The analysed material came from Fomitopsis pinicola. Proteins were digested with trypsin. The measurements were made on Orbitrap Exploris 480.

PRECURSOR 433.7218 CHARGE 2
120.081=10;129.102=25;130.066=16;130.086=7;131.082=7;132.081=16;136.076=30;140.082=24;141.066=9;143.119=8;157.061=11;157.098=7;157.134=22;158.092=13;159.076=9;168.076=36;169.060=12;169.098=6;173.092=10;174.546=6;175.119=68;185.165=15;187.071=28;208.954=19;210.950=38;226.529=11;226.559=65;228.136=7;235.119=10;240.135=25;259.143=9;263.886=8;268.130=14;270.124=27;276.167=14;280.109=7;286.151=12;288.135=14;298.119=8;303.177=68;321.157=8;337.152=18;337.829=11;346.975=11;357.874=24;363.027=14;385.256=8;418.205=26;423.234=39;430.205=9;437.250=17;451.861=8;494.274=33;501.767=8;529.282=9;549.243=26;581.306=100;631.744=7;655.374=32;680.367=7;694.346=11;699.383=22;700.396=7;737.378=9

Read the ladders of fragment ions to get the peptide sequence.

Precursor m/z 433.7218 at 2+ works out to 865.429 Da neutral mass.

y series, C-terminal end first, starting from the mass of water plus a proton (19.018):
y1 175.119: +156.101 = R
y2 276.167: +101.048 = T
y3 423.234: +147.067 = F
y4 494.274: +71.040 = A
y5 581.306: +87.032 = S
y6 680.367: +99.061 = V
Intact peptide (MH+) less the final y ion: 186.07 = a gap consistent with W, or A + D, or E + G

Sequence with mass gaps: <186.07>VSAFTR.

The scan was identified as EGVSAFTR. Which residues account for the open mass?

Gap 186.07 -> EG (186.064)
Whole peptide: calculated 865.429 Da, measured 865.429.

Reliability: 99%
Assigned peaks: {"120.081": "immonium F", "158.092": "y1-NH3", "159.076": "a2", "169.060": "b2-H2O", "175.119": "y1", "187.071": "b2", "259.143": "y2-NH3", "268.130": "b3-H2O", "276.167": "y2", "423.234": "y3", "494.274": "y4", "581.306": "y5", "680.367": "y6"}